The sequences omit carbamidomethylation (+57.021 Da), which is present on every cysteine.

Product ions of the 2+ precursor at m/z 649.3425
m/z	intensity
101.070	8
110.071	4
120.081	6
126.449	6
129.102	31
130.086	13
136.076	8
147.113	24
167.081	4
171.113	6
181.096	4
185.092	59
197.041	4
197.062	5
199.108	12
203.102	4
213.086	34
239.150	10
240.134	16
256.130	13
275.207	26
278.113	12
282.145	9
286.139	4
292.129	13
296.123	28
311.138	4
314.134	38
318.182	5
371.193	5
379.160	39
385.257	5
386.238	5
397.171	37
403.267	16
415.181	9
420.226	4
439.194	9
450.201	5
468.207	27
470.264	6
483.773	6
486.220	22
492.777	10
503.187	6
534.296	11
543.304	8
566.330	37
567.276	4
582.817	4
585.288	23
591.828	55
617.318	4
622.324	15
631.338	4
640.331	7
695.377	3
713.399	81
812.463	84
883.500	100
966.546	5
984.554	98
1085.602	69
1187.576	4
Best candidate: DPTTAVFYQKK
Confidence in the match: high
Theoretical neutral mass: 1296.6714 Da
Error: -0.7 ppm
Matched intensity: 86%
Bond coverage: 10 of 10
Source protein: APP protein (app, Q50JB7)
Location: 6-16
Organism: Sordaria macrospora
Observed mass: 1296.670 Da
Order not fixed by the main ion series: none
Interpreted peaks: 147.113 [y1]; 275.207 [y2]; 403.267 [y3]; 566.330 [y4]; 713.399 [y5]; 812.463 [y6]; 883.500 [y7]; 984.554 [y8]; 492.777 [y8²⁺]; 1085.602 [y9]; 543.304 [y9²⁺]; 591.828 [y10²⁺]; 213.086 [b2]; 314.134 [b3]; 415.181 [b4]; 486.220 [b5]; 585.288 [b6]; 129.102 [y1-H2O]; 130.086 [y1-NH3]; 385.257 [y3-H2O]; 386.238 [y3-NH3]; 966.546 [y8-H2O]; 483.773 [y8-H2O²⁺]; 534.296 [y9-H2O²⁺]; 582.817 [y10-H2O²⁺]; 296.123 [b3-H2O]; 397.171 [b4-H2O]; 468.207 [b5-H2O]; 567.276 [b6-H2O]; 185.092 [a2]; 286.139 [a3]; 640.331 [parent-H2O²⁺]; 171.113 [internal AV]; 181.096 [internal PT-H2O]; 199.108 [internal PT]; 203.102 [internal TT]; 292.129 [internal YQ]; 311.138 [internal FY]; 318.182 [internal AVF]; 371.193 [internal PTTA]; 420.226 [internal YQK]; 470.264 [internal PTTAV]; 101.070 [Q immonium]; 120.081 [F immonium]; 136.076 [Y immonium]

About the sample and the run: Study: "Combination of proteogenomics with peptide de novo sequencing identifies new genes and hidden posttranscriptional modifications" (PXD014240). This sample is of Sordaria macrospora origin. The sample: strain: R19027 (wild type); genotype: wild type; genome: PRJNA391581; material: mycelium; time: 7 days; medium: BMM liquid medium; method: trypsin digestion, pH 8. Digestion: trypsin.